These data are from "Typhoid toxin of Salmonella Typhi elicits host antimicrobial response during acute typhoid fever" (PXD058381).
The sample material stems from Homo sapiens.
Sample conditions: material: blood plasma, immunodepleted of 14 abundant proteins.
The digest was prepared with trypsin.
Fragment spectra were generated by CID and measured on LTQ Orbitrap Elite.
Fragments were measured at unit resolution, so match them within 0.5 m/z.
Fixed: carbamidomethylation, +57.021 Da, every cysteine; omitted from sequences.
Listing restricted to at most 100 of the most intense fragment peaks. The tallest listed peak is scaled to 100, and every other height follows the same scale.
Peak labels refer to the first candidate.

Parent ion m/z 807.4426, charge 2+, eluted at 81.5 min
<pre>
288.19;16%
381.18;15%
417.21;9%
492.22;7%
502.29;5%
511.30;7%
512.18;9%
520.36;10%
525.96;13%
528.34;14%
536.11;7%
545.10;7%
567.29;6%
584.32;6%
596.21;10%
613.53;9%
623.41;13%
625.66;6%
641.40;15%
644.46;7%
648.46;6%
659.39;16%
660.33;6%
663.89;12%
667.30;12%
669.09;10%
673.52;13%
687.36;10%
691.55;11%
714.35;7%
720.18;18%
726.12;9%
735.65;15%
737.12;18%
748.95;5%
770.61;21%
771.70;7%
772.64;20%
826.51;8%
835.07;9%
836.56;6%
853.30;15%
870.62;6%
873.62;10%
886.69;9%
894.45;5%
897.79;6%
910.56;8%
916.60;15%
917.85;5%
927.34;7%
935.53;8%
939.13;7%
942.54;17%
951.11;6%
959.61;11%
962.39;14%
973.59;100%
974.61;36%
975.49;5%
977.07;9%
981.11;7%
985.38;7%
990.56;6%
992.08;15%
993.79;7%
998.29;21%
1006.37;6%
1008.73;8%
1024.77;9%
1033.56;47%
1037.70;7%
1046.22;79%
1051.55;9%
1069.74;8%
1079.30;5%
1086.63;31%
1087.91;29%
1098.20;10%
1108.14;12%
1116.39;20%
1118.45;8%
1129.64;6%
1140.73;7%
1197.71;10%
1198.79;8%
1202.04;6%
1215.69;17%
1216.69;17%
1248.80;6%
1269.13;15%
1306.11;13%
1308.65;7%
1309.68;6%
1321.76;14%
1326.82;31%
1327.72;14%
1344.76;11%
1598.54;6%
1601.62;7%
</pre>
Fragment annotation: [(288.19, "y2 +LR"), (417.21, "y3 +E"), (659.39, "y5 +LE"), (916.60, "y7 +KE"), (973.59, "y8 +G"), (1086.63, "y9 +I"), (1215.69, "y10 +E"), (1344.76, "y11 +E"), (737.12, "y12²⁺ +K"), (528.34, "b4"), (641.40, "b5 +I"), (826.51, "b7 +GK"), (1197.71, "b10 +ELE"), (1326.82, "b11 +E"), (381.18, "b3-H2O"), (511.30, "b4-NH3"), (623.41, "b5-H2O"), (1051.55, "b9-NH3"), (1308.65, "b11-H2O"), (663.89, "b11²⁺ or y11-H2O²⁺"), (660.33, "y5 iso1"), (974.61, "y8 iso1"), (1198.79, "b10 iso1")]
Shortlist: {"[+27.9949]-LKEEIGKELEELR": 0.85}
Mods: formylation on the N-terminus | Calculated monoisotopic mass: 1612.8672 Da | Error: +2.1 ppm | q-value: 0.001 | Protein: Apolipoprotein A-IV (APOA4, P06727) | Neutral mass: 1612.871 Da | Residues the ladder does not order: L9-E10, L12-R13